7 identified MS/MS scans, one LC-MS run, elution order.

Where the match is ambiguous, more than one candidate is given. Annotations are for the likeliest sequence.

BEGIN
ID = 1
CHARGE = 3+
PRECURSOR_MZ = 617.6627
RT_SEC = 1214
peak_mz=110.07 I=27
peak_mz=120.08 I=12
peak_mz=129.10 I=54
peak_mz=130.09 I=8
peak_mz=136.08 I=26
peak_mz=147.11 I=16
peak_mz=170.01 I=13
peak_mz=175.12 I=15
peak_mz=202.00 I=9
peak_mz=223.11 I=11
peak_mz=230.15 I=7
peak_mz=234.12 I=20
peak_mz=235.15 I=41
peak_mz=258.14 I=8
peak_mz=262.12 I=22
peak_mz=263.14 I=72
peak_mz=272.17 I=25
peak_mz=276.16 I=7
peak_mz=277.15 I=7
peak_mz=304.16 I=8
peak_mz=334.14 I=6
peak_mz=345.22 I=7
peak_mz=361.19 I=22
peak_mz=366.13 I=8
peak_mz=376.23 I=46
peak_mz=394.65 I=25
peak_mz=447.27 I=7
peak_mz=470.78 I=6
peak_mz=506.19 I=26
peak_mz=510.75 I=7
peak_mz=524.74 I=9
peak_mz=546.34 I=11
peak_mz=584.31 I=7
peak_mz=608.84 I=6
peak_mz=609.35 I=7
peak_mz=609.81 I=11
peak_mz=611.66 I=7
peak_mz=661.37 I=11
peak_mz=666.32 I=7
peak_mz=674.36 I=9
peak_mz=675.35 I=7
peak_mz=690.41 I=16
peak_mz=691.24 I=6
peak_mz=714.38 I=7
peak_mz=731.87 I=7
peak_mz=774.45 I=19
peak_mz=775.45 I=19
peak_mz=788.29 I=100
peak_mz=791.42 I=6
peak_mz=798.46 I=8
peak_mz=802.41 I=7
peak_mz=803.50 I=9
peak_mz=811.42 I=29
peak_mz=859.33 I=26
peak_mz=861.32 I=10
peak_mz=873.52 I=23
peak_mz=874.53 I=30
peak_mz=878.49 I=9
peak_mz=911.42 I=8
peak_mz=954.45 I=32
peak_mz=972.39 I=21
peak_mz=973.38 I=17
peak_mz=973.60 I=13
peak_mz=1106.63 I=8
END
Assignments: 147.11 = y1 +K | 276.16 = y2 +E | 690.41 = y6 | 803.50 = y7 +L | 470.78 = y8++ +H | 714.38 = y13++ | 811.42 = y15++ +GH | 230.15 = b2 +TK | 911.42 = b9 | 524.74 = b10++ +H | 731.87 = b14++ | 129.10 = y1-H2O | 130.09 = y1-NH3 | 258.14 = y2-H2O | 802.41 = y15-H2O++ | 666.32 = b13-H2O++ | 611.66 = p-H2O+++ | 110.07 = imm. H
Best hit: TKGHDGTVDHLSTLLEK (confident, 99%)
Modifications: none; Protein's organism: Nitratidesulfovibrio vulgaris; Order taken from the database: T1-K2, G3-H4, D5-D9, S12-L14

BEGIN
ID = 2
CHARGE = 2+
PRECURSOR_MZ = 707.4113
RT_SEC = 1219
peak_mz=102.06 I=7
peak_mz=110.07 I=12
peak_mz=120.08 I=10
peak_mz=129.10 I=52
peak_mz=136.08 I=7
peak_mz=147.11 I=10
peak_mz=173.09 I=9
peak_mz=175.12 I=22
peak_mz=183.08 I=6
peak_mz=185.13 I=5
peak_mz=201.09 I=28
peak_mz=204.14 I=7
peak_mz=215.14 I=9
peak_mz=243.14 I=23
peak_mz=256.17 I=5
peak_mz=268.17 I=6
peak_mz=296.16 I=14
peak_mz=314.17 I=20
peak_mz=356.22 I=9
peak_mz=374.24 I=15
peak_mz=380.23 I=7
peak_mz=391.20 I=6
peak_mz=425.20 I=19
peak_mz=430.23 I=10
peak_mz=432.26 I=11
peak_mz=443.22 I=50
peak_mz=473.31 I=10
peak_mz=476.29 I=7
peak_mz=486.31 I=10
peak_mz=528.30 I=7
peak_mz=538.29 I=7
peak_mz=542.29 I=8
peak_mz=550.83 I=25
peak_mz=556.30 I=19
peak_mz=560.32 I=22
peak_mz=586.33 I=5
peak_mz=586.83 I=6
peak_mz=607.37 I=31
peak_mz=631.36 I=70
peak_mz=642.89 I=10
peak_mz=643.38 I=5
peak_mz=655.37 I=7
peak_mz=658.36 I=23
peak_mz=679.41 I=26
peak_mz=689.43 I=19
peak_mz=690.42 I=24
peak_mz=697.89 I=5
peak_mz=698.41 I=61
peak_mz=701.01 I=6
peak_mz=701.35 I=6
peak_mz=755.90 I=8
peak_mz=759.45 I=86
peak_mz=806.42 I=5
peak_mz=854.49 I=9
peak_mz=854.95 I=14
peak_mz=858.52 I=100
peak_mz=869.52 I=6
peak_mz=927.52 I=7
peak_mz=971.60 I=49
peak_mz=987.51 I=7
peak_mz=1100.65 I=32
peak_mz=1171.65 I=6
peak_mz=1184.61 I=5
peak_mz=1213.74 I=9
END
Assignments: 175.12 = y1 +R | 432.26 = y4 +ASV | 560.32 = y5 +Q | 631.36 = y6 +A | 759.45 = y7 +K | 380.23 = y7++ | 858.52 = y8 +V | 971.60 = y9 +I | 486.31 = y9++ | 1100.65 = y10 +E | 550.83 = y10++ | 607.37 = y11++ +L | 642.89 = y12++ +A | 201.09 = b2 +EA | 314.17 = b3 +L | 443.22 = b4 +E | 556.30 = b5 +I | 655.37 = b6 +V | 183.08 = b2-H2O | 296.16 = b3-H2O | 425.20 = b4-H2O | 538.29 = b5-H2O | 102.06 = a1 | 173.09 = a2 | 528.30 = a5 | 698.41 = p-H2O++ | 185.13 = int AL | 215.14 = int LE-CO | 243.14 = int LE | 356.22 = int LEI
Best hit: EALEIVKAQASVR (confident, 99%)
Modifications: none; Protein's organism: Nitratidesulfovibrio vulgaris; Order taken from the database: A10-V12

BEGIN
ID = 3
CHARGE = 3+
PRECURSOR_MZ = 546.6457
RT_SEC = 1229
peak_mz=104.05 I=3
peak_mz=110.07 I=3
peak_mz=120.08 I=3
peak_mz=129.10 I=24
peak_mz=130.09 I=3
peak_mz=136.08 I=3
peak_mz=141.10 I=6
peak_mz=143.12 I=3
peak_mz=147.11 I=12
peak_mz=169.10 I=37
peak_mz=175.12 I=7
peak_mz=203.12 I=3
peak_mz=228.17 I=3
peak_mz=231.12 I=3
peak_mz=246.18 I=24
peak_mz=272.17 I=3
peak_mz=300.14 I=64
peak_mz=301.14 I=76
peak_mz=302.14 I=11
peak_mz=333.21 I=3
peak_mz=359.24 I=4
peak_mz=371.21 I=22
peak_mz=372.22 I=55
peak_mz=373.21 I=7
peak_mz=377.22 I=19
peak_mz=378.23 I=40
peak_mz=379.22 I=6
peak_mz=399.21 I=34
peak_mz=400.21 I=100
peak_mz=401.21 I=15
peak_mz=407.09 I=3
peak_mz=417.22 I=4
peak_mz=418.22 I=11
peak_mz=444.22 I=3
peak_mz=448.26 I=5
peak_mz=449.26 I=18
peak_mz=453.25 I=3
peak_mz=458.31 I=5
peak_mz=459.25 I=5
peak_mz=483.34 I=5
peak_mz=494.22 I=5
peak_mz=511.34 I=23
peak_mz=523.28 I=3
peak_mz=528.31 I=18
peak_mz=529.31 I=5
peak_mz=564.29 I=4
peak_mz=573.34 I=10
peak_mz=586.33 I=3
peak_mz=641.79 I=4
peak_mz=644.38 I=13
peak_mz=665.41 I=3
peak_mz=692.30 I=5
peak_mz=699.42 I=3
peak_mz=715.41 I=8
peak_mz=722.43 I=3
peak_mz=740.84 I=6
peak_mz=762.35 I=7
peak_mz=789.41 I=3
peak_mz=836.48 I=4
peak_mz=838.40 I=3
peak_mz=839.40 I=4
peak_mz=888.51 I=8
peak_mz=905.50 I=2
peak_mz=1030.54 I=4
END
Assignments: 175.12 = y1 +R | 359.24 = y3 +LA | 458.31 = y4 +V | 573.34 = y5 +D | 644.38 = y6 +A | 715.41 = y7 +A | 1030.54 = y12 | 564.29 = y13++ +P | 511.34 = b5 | 665.41 = b7 +PG | 333.21 = b7++ | 722.43 = b8 +G | 836.48 = b10 +GG | 905.50 = b11-H2O | 453.25 = b11-H2O++ | 483.34 = a5
Best hit: RLVAAPGGGGSAADVLAR (fairly confident, 90%)
Modifications: none; Protein's organism: Nitratidesulfovibrio vulgaris; Order taken from the database: R1-A5, L16-A17
Probable co-eluting peptide: KGWTLIVGGNSGGHPR, charge 3, m/z 545.97; its peaks: 272.17 = y2 | 523.28 = y5 | 586.33 = b5 | 699.42 = b6 | 838.40 = y9

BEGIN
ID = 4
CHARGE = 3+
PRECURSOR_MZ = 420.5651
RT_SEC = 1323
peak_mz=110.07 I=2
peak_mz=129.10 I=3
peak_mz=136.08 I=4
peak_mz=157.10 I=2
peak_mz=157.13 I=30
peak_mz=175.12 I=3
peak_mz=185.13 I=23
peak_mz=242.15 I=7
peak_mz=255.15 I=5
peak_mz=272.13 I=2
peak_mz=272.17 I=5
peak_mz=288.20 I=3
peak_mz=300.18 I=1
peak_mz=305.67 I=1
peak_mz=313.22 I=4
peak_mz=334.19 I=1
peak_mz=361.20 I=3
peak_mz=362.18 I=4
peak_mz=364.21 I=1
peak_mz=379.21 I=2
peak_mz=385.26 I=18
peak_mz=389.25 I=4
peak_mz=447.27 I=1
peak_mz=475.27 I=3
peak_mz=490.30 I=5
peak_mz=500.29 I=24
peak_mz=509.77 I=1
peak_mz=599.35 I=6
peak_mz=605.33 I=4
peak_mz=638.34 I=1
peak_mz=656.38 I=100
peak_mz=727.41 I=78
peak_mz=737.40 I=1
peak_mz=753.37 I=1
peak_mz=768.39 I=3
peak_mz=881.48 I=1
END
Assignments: 175.12 = y1 +R | 288.20 = y2 +L | 389.25 = y3 +T | 490.30 = y4 +T | 605.33 = y5 +D | 768.39 = y6 +Y | 881.48 = y7 +L | 509.77 = y8++ +H | 242.15 = b2 +QI | 379.21 = b3 +H | 361.20 = b3-H2O | 362.18 = b3-NH3 | 475.27 = b4-NH3 | 753.37 = b6-NH3 | 110.07 = imm. H | 136.08 = imm. Y
Best hit: QIHLYDTTLR (fairly confident, 90%)
Modifications: none; Protein's organism: Nitratidesulfovibrio vulgaris; Order taken from the database: Q1-I2
Probable co-eluting peptide: IAGVDLPR, charge 2, m/z 420.75; its peaks: 185.13 = b2 | 272.17 = y2 | 385.26 = y3 | 500.29 = y4 | 599.35 = y5 | 656.38 = y6 | 727.41 = y7

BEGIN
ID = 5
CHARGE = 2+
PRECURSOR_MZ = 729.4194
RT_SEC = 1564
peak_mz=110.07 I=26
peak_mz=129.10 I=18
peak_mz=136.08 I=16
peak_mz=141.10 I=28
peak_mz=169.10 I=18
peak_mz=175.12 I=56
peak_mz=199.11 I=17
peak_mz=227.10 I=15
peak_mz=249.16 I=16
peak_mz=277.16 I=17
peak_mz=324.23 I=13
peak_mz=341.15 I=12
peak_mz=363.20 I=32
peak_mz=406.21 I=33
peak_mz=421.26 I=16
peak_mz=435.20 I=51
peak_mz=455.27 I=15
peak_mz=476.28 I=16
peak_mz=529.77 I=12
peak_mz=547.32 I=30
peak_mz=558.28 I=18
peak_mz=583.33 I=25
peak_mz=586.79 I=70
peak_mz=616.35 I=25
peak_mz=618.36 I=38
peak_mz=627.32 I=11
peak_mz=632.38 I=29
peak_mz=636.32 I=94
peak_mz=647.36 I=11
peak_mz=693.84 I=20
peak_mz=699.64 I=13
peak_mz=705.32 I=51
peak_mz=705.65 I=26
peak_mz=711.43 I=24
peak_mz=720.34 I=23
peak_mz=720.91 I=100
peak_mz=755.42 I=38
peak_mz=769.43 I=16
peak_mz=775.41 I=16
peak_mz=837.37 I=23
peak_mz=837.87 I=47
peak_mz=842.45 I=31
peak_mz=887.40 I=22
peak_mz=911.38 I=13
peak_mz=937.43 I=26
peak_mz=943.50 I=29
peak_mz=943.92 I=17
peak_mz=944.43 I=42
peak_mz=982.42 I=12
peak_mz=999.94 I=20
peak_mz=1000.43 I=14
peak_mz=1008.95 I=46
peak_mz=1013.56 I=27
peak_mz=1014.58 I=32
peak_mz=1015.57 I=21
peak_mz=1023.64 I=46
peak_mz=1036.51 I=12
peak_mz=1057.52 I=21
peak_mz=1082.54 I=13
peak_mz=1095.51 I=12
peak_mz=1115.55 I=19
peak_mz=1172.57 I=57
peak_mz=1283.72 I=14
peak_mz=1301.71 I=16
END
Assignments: 175.12 = y1 +R | 1023.64 = y9 | 435.20 = b3 +RYD | 647.36 = b5 +IV | 775.41 = b6 +Q | 1283.72 = b11 | 720.91 = p-NH3++ | 136.08 = imm. Y
Best hit: RYDIVQGPQLLR (fairly confident, 90%)
Modifications: none; Protein's organism: Nitratidesulfovibrio vulgaris; Order taken from the database: R1-D3, I4-V5, G7-L11

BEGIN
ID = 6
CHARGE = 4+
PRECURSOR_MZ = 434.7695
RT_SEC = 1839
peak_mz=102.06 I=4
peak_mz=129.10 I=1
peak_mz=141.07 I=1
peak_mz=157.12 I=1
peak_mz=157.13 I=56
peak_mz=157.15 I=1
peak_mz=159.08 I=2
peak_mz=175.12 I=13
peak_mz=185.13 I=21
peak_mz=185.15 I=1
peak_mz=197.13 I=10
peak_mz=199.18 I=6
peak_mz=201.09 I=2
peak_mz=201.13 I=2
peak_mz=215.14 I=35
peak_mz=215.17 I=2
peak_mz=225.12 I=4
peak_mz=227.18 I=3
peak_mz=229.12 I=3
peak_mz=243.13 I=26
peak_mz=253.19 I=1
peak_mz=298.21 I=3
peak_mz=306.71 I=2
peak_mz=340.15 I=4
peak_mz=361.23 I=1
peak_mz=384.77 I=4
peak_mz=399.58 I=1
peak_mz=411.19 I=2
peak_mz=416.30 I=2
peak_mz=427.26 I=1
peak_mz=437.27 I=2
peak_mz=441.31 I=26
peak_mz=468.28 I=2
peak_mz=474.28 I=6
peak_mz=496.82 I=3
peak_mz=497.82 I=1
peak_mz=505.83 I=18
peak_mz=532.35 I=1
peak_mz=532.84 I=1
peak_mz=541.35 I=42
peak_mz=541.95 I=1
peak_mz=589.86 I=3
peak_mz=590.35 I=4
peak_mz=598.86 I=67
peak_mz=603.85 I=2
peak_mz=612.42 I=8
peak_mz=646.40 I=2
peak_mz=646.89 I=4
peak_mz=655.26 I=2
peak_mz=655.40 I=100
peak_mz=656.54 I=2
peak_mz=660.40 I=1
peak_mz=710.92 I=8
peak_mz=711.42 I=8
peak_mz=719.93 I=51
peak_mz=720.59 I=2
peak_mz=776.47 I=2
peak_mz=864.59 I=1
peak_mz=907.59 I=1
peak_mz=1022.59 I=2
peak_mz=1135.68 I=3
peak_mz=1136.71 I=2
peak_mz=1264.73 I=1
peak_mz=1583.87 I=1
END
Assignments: 175.12 = y1 +R | 416.30 = y3 +LK | 612.42 = y5 +PV | 306.71 = y5++ | 384.77 = y6++ +R | 441.31 = y7++ +L | 505.83 = y8++ +E | 541.35 = y9++ +A | 361.23 = y9+++ | 598.86 = y10++ +D | 399.58 = y10+++ | 655.40 = y11++ +L | 437.27 = y11+++ | 719.93 = y12++ +E | 776.47 = y13++ +L | 185.13 = b2 +AL | 298.21 = b3 +L | 427.26 = b4 +E | 496.82 = y8-H2O++ | 589.86 = y10-H2O++ | 590.35 = y10-NH3++ | 646.40 = y11-H2O++ | 646.89 = y11-NH3++ | 710.92 = y12-H2O++ | 711.42 = y12-NH3++ | 157.13 = a2 | 197.13 = int PV | 199.18 = int LL-CO | 201.09 = int AE | 201.13 = int LD-CO | 215.14 = int LE-CO | 225.12 = int LE-H2O | 227.18 = int LL | 229.12 = int LD | 243.13 = int LE | 102.06 = imm. E
Best hit: ALLELDAELRPVLKR (confident, 99%)
Modifications: none; Protein's organism: Nitratidesulfovibrio vulgaris; Order taken from the database: A1-L2, P11-V12, L13-K14

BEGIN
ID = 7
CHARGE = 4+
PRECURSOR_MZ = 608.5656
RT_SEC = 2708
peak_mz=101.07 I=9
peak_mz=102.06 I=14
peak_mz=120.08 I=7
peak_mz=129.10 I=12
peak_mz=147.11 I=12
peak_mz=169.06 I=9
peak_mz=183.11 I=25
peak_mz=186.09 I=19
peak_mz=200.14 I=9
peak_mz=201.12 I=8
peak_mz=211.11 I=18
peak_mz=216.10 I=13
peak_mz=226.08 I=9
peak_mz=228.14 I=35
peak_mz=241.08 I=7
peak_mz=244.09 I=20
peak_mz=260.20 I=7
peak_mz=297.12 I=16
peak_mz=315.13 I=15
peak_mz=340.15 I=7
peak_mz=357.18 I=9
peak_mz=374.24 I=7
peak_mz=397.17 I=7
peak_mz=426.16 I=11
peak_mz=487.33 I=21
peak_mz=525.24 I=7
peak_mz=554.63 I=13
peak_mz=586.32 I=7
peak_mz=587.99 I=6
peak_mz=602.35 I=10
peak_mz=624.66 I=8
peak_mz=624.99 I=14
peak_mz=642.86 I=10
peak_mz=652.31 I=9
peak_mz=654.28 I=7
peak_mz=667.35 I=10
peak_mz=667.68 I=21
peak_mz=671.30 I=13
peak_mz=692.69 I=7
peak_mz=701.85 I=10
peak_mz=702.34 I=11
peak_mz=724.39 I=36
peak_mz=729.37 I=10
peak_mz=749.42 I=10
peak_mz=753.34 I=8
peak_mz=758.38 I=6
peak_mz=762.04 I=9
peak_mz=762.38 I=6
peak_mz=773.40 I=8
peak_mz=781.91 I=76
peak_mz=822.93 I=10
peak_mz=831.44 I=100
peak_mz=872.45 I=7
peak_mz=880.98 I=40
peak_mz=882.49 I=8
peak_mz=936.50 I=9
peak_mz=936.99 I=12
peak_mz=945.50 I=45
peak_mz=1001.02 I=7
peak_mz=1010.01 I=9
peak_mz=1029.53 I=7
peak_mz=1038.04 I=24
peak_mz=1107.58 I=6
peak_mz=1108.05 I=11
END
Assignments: 147.11 = y1 +K | 260.20 = y2 +L | 374.24 = y3 +N | 487.33 = y4 +L | 602.35 = y5 +D | 749.42 = y6 +F | 586.32 = y9++ +REH | 642.86 = y10++ +L | 724.39 = y11++ +Y | 781.91 = y12++ +D | 831.44 = y13++ +V | 554.63 = y13+++ | 880.98 = y14++ +V | 945.50 = y15++ +E | 1038.04 = y17++ +GQ | 228.14 = b2 +LN | 357.18 = b3 +E | 671.30 = b6 +GQE | 762.38 = b19+++ | 129.10 = y1-H2O | 822.93 = y13-NH3++ | 936.50 = y15-H2O++ | 936.99 = y15-NH3++ | 1001.02 = y16-NH3++ | 1029.53 = y17-NH3++ | 211.11 = b2-NH3 | 340.15 = b3-NH3 | 397.17 = b4-NH3 | 525.24 = b5-NH3 | 654.28 = b6-NH3 | 753.34 = b7-NH3 | 200.14 = a2 | 186.09 = int GQ | 216.10 = int NE-CO | 226.08 = int NE-H2O | 244.09 = int NE | 297.12 = int EGQ-H2O | 315.13 = int EGQ | 101.07 = imm. Q | 102.06 = imm. E | 120.08 = imm. F
Best hit: LNEGQEVVDYLREHFDLNLK (confident, 99%)
Modifications: none; Protein's organism: Nitratidesulfovibrio vulgaris; Order taken from the database: L1-N2, G4-Q5, R12-H14

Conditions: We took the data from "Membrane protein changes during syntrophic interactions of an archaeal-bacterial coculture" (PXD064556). Species listed for the study: Nitratidesulfovibrio vulgaris str. Hildenborough and Methanococcus maripaludis S2. Sample details: material: whole cells; medium: CCMA medium, anaerobic, 37 °C; time: stationary phase. Digestion enzyme: trypsin. These are HCD spectra acquired on Orbitrap Exploris 480.